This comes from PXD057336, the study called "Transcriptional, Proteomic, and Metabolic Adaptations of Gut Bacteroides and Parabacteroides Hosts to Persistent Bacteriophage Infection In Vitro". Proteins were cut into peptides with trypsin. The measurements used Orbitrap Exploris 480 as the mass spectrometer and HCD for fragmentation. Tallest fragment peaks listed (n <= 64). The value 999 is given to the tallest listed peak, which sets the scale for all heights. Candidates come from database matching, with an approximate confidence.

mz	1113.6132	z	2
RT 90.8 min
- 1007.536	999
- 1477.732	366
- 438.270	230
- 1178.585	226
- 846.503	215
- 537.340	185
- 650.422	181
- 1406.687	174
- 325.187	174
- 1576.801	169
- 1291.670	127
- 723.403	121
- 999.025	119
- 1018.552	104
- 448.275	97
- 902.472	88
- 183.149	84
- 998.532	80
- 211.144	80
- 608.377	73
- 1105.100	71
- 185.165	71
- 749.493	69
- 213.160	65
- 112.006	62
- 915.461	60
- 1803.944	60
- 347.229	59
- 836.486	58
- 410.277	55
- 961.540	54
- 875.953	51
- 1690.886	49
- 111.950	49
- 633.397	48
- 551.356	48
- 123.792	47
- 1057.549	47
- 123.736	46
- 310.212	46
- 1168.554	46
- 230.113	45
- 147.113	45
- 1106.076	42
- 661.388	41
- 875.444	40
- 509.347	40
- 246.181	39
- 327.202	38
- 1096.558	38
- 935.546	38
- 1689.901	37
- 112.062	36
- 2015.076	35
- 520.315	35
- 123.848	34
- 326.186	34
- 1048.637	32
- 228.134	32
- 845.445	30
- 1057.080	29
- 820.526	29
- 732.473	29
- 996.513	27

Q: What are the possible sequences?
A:
1) LVPINLVADIC[Carbamidomethyl]GN[Deamidated]GKNVTTVK (confidence 99%)

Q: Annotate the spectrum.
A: y1 = 147.113 | int(PI-CO) = 183.149 | a2 = 185.165 | int(PI) = 211.144 | b2 = 213.160 | int(IN) = 228.134 | y2 = 246.181 | b3 = 310.212 | int(PIN) = 325.187 | int(NLV) = 327.202 | y3 = 347.229 | int(PINL) = 438.270 | y4 = 448.275 | a5 = 509.347 | b5-NH3 = 520.315 | b5 = 537.340 | int(PINLVA) = 608.377 | b6-NH3 = 633.397 | b6 = 650.422 | y6 = 661.388 | b7-NH3 = 732.473 | b7 = 749.493 | b8 = 820.526 | y16^2 = 845.445 | y8 = 846.503 | y17^2 = 902.472 | b9 = 935.546 | y9 = 961.540 | y19-H2O^2 = 998.532 | y19-NH3^2 = 999.025 | y19^2 = 1007.536 | y10 = 1018.552 | b10 = 1048.637 | y20^2 = 1057.080 | p-NH3^2 = 1105.100 | y11 = 1178.585 | y12 = 1291.670 | y13 = 1406.687 | y14 = 1477.732 | y15 = 1576.801 | y16 = 1689.901 | y17 = 1803.944